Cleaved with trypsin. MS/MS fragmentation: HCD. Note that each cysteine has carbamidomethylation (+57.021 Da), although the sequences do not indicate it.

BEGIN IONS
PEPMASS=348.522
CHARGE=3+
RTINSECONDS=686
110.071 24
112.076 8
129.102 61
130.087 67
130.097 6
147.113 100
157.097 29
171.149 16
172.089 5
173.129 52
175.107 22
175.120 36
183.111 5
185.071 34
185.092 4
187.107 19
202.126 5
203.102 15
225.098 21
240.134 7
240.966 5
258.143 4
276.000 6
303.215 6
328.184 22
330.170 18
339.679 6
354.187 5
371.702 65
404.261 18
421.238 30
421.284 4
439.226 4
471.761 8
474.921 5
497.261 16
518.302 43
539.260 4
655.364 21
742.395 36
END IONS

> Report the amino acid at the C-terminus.
That is arginine (R).

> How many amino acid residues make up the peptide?
Residues: 9.

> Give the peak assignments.
y1 +R: 175.120
y2 +K: 303.215
y3 +T: 404.261
y4 +N: 518.302
y5 +H: 655.364
y5(2+): 328.184
y6 +S: 742.395
y6(2+): 371.702
y7(2+) +V: 421.238
y8(2+) +T: 471.761
b2 +TT: 203.102
b2-H2O: 185.092
a2: 175.107
internal-VS: 187.107
internal-SH: 225.098
H immonium: 110.071

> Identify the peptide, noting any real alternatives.
  TTVSHNTKR - 99%